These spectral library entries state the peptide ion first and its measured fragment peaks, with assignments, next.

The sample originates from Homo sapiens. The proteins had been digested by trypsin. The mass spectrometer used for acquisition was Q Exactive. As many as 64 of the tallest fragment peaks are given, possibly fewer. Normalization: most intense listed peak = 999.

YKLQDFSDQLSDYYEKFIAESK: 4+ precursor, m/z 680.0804
101.072/274 "Imm-Q"
102.055/108 "Imm-E"
116.017/102
120.081/992 "Imm-F"
129.103/999 "y1-H2O"
130.087/172 "y1-NH3"
133.061/108
133.086/193
136.076/915 "Imm-Y"
147.113/274 "y1"
155.081/83
173.129/69 "int(LS-CO)"
201.123/108 "int(LS)"
203.066/122 "int(SD)"
204.135/155
216.099/69 "int(QD-CO)"
234.146/467 "y2"
235.108/148 "int(FS)"
240.134/83
242.149/84 "int(LQ)"
244.093/148 "int(QD)"
292.166/146 "b2"
305.801/46
331.121/72
357.176/44 "int(LQD)"
363.189/75 "y3"
367.198/232
384.201/96
434.224/168 "y4"
440.215/148
547.306/79 "y5"
554.294/73
583.272/114
606.292/70
631.844/68
632.339/82
639.317/103 "y10^2"
648.335/97 "b5"
670.807/77
675.313/201 "b16^3"
675.563/183
682.337/89
694.383/145 "y6"
696.834/82 "y11^2"
697.294/169
739.331/76
740.355/346 "y12^2"
783.384/119
787.856/44
795.392/86 "b6"
796.373/79
796.893/178 "y13^2"
822.462/88 "y7"
852.404/93 "y14-NH3^2"
879.398/66
887.400/110
922.413/91
943.415/113
951.501/100 "y8"
951.922/91
952.444/101
997.456/82 "b8"
1114.569/96 "y9"
1125.517/74 "b9"
ID confidence: 0.99

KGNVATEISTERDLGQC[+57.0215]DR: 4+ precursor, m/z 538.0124
101.072/118 "Imm-Q"
102.055/406 "Imm-E"
112.087/36 "Imm-R-NH3"
115.087/41
129.102/263
130.050/48
130.065/181
132.081/114
136.076/140
158.093/52 "y1-NH3"
159.092/231
167.055/103
170.060/563
175.119/428 "y1"
197.128/178
201.123/37 "int(IS)"
213.087/96 "int(TE-H2O)"
215.139/163
218.561/67
218.587/147
223.064/50
225.123/43
231.098/120 "int(TE)"
299.061/410
301.058/190
305.765/62
338.181/87
371.238/38 "a4"
382.209/36 "b4-NH3"
399.235/264 "b4"
415.038/41
416.037/116
417.034/36
418.229/41
423.235/38
450.174/154 "y3"
470.273/202 "b5"
504.107/37
531.274/47
553.309/221 "b6-H2O"
571.318/100 "b6"
574.757/93 "y9^2"
582.210/43
589.254/48
625.279/261 "y10^2"
635.253/113 "y5"
650.788/152
665.320/44
668.798/999 "y11^2"
682.353/167 "b7-H2O"
700.361/655 "b7"
702.360/92
703.365/119
725.339/318 "y12^2"
748.336/93 "y6"
752.312/46
789.862/90 "y13^2"
813.439/40 "b8"
814.413/97
816.400/147
831.417/38
840.381/41 "y14^2"
840.888/53 "y14^2+i"
863.368/38 "y7"
ID confidence: 0.99

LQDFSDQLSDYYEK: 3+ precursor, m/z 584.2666
101.071/353 "Imm-Q"
102.055/111 "Imm-E"
102.092/165
110.072/43
120.081/501 "Imm-F"
129.066/174
129.102/453 "y1-H2O"
130.066/97 "y2-NH3^2"
130.086/197 "y1-NH3"
131.118/276
133.062/65
136.076/764 "Imm-Y"
147.113/409 "y1"
157.061/47
173.129/49 "int(LS-CO)"
175.071/78 "int(SD-CO)"
175.119/79
185.056/103 "int(SD-H2O)"
187.108/45
197.129/160
198.087/37
201.124/140 "int(LS)"
203.066/137 "int(SD)"
214.155/37 "a2"
225.124/159 "b2-NH3"
226.082/76
235.108/263 "int(FS)"
236.077/45
240.134/106
242.150/403 "b2"
244.092/238 "int(QD)"
249.160/129
258.145/249 "y2-H2O"
263.103/159 "int(DF)"
276.156/257 "y2"
293.113/90 "int(YE)"
299.139/41 "int(YY-CO)"
313.114/36 "int(SDQ-H2O)"
327.133/72 "int(YY)"
331.125/105 "int(SDQ)"
332.123/39 "int(DFS-H2O)"
340.148/40 "b3-NH3"
350.135/96 "int(DFS)"
357.177/315 "b3"
366.131/274 "int(SDY)"
426.197/50
439.219/255 "y3"
465.166/36
476.249/105 "a4"
504.246/178 "b4"
529.192/46 "int(SDYY)"
573.272/77 "b5-H2O"
591.274/96 "b5"
593.220/82
602.284/355 "y4"
688.297/48 "b6-H2O"
706.304/163 "b6"
717.309/244 "y5"
723.328/124
804.341/999 "y6"
817.343/82 "b7-NH3"
834.361/121 "b7"
890.478/38
917.424/240 "y7"
ID confidence: 0.99

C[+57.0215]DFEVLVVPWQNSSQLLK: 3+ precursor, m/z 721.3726
101.071/96 "Imm-Q"
104.053/161
114.092/119
120.081/728 "Imm-F"
125.071/367
126.056/109
129.102/862 "y1-H2O"
130.066/492
130.086/317 "y1-NH3"
133.043/109 "a1"
136.076/427
143.118/137
147.113/400 "y1"
159.092/534 "Imm-W"
169.134/327 "int(VP-CO)"
197.128/101 "int(VP)"
212.104/104
219.186/495
230.115/116
256.145/553 "int(PW-CO)"
260.199/98 "y2"
276.065/196 "b2"
284.140/665 "int(PW)"
376.186/116 "int(FEV)"
412.196/270 "int(PWQ)"
552.178/201 "b4"
600.338/121
600.821/681 "y10^2"
651.235/617 "b5"
697.396/485
704.357/119
750.308/141
764.329/640 "b6"
789.444/369 "y7"
819.374/109
832.434/122
863.395/346 "b7"
864.408/112
900.484/117 "y8-NH3"
917.502/465 "y8"
1103.571/174 "y9"
1200.628/999 "y10"
ID confidence: 0.99

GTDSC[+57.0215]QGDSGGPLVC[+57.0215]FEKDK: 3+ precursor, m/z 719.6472
101.072/298 "Imm-Q"
113.072/203
115.087/152
129.103/999 "y1-H2O"
130.065/224
130.087/130 "y1-NH3"
131.082/422 "a2"
133.044/199 "Imm-C(cam)"
141.066/360 "b2-H2O"
147.113/265 "y1"
159.077/362 "b2"
174.124/203
175.119/964
181.061/178
199.072/134 "int(TD-H2O)"
203.067/170 "int(DS)"
217.082/439 "int(TD)"
226.118/286
245.076/264
248.071/160 "int(SC[+57.0215])"
256.093/325 "b3-H2O"
262.141/149 "y2"
290.146/185
294.168/271
305.796/207
313.152/152
323.173/186
343.127/132 "b4-H2O"
345.086/138
361.138/188 "b4"
390.235/196 "y3"
413.242/135
441.238/350
458.266/163
491.742/670
499.737/320
507.732/280
515.732/161
519.280/133 "y4"
568.298/169 "y9^2"
573.296/152
625.312/145 "y11^2"
666.350/191 "y5"
668.828/286 "y12^2"
692.308/162
754.857/743 "y14^2"
809.883/155 "y15-H2O^2"
810.374/460 "y15-NH3^2"
818.892/189 "y15^2"
826.378/779 "y6"
883.414/156
885.423/223
898.908/161 "y16^2"
899.410/206 "y16^2+i"
901.417/135
925.443/372 "y7"
942.427/175 "y17^2"
982.469/157
998.468/173
999.931/293 "y18^2"
1014.469/153
1127.507/161
1135.585/166 "y9"
1153.586/338
ID confidence: 0.99